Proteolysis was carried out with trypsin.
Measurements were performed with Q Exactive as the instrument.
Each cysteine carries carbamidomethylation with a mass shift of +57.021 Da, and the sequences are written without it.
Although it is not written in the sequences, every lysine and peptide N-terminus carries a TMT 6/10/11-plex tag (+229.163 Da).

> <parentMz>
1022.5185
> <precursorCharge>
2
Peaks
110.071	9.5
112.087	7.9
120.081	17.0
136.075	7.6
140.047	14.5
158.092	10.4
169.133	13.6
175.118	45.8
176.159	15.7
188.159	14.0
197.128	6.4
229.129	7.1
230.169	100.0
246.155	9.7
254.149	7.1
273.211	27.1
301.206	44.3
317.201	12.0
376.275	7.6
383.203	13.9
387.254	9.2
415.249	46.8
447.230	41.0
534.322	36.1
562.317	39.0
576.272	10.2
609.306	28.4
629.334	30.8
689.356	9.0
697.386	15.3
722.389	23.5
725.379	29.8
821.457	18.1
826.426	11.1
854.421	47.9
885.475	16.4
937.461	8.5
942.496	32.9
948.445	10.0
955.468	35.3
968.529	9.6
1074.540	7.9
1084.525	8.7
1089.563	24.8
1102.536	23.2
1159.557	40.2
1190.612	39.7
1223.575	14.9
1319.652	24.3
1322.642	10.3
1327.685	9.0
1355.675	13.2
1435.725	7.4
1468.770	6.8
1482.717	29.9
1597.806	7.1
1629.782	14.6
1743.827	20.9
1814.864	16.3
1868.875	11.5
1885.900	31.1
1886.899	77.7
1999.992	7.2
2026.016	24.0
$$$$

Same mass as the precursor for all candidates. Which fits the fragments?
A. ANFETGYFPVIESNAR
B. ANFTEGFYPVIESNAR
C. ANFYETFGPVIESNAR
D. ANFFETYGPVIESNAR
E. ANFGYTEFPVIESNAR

Pick C, ANFYETFGPVIESNAR. Matched b and y ions by option: 16 for A, 16 for B, 24 for C, 18 for D and 16 for E.

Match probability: 0.99
Annotation:
imm R-NH3	112.087
imm F	120.081
imm Y	136.075
y1-NH3	158.092
int. PV-CO	169.133
y1	175.118
int. PV	197.128
y2-NH3	229.129
intact tag	230.169
y2	246.155
int. GPV	254.149
a1	273.211
b1	301.206
a2	387.254
b2	415.249
y4	447.230
a3	534.322
b3	562.317
y5	576.272
y6	689.356
a4	697.386
b4	725.379
a5	826.426
b5	854.421
y8	885.475
b6-H2O	937.461
y9	942.496
b6	955.468
a7	1074.540
b7-H2O	1084.525
y10	1089.563
b7	1102.536
b8	1159.557
y11	1190.612
y12	1319.652
a10	1327.685
b10	1355.675
b11	1468.770
y13	1482.717
b12	1597.806
y14	1629.782
y15	1743.827